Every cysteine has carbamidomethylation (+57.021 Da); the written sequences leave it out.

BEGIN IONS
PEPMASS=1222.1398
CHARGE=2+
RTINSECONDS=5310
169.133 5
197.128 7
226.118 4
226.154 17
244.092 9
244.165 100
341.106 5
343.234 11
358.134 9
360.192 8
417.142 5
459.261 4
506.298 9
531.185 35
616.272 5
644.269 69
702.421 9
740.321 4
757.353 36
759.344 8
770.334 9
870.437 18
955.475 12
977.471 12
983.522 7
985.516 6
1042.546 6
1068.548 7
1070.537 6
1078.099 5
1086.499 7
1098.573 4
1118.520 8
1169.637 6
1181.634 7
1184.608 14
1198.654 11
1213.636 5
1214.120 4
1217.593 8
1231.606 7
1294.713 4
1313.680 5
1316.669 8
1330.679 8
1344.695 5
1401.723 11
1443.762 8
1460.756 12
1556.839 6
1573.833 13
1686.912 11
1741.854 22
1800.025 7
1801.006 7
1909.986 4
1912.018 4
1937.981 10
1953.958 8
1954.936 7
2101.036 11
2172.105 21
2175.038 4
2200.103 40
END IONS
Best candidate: (ac)-MDQNLLLLFDRPNEPVYVPK (99%)
Modifications: acetylation on the N-terminus | Precursor mass error: +1.4 ppm | Matched intensity: 73% | Bonds covered: 14 of 19 | Organism: Nasonia vitripennis | Residues the ladder does not order: M1-D2, P12-E14, P15-V16, P19-K20
Fragment annotation:
int(PV-CO)	169.133
int(PV)	197.128
y2-H2O	226.154
int(DQ)	244.092
y2	244.165
y3	343.234
int(DQN)	358.134
int(PVY)	360.192
b3	417.142
int(PVYV)	459.261
y4	506.298
b4	531.185
a5	616.272
b5	644.269
y6	702.421
b6-NH3	740.321
b6	757.353
b7	870.437
b8	983.522
y9	1042.546
y18++	1078.099
y10-NH3	1181.634
y10	1198.654
y11	1313.680
b11	1401.723
y12	1460.756
y13	1573.833
y14	1686.912
b14	1741.854
a16	1909.986
b16	1937.981
b17	2101.036
a18	2172.105
b18	2200.103

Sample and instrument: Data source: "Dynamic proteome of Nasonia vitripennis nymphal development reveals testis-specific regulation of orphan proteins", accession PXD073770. The specimen is from Nasonia vitripennis. Proteolytic enzyme: trypsin. Analysis was carried out on Q Exactive HF.